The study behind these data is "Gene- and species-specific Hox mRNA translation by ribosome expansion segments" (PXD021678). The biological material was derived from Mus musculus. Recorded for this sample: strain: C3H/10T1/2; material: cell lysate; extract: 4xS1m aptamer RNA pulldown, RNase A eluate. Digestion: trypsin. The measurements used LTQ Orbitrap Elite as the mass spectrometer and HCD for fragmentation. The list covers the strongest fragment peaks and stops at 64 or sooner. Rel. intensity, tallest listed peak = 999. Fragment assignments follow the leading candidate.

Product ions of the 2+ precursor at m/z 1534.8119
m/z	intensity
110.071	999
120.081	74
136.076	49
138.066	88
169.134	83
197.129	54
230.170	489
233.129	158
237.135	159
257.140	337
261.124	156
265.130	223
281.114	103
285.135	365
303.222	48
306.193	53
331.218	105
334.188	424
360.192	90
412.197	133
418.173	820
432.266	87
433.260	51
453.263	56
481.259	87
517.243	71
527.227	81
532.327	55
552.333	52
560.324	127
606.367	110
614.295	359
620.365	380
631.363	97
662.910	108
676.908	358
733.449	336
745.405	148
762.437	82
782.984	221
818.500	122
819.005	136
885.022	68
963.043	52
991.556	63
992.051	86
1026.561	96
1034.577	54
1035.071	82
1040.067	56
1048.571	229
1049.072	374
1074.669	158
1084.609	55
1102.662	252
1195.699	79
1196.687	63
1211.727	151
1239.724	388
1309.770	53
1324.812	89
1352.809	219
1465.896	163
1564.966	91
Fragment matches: [(281.114, "y2 +FD"), (418.173, "y3 +H"), (517.243, "y4 +V"), (614.295, "y5 +P"), (331.218, "b1 +(tmt)-T"), (432.266, "b2 +T"), (560.324, "b3 +Q"), (631.363, "b4 +A"), (745.405, "b5 +N"), (1102.662, "b6 +K(tmt)"), (1239.724, "b7 +H"), (1352.809, "b8 +I"), (1465.896, "b9 +I"), (1564.966, "b10 +V"), (818.500, "b11 2+ +A"), (963.043, "b13 2+ +C(cam)E"), (991.556, "b14 2+ +G"), (1048.571, "b15 2+ +N"), (1040.067, "b15-NH3 2+"), (303.222, "a1"), (532.327, "a3"), (1074.669, "a6"), (1211.727, "a7"), (1324.812, "a8"), (169.134, "int VP-CO"), (197.129, "int VP"), (233.129, "int PY-CO"), (237.135, "int VH"), (257.140, "int HF-CO"), (261.124, "int PY"), (285.135, "int HF"), (334.188, "int PVH"), (360.192, "int PYV"), (433.260, "int VPVH"), (481.259, "int PVHF"), (110.071, "immonium H"), (120.081, "immonium F"), (136.076, "immonium Y"), (230.170, "whole tag"), (819.005, "b11 2+ iso1"), (992.051, "b14 2+ iso1"), (1049.072, "b15 2+ iso1")]
Assignment: (tmt)-TTQANK(tmt)HIIVAC(cam)EGNPYVPVHFD
Assignment confidence: 99%
Modified residues: a TMT 6/10/11-plex tag on the N-terminus, a TMT 6/10/11-plex tag on K6 and carbamidomethylation on C12
Formula: C132[13C]8H216N34[15N]2O39S
Mass error: +4.5 ppm
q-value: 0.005
Taxon: Bos taurus
Cleavage: one end was not made by the enzyme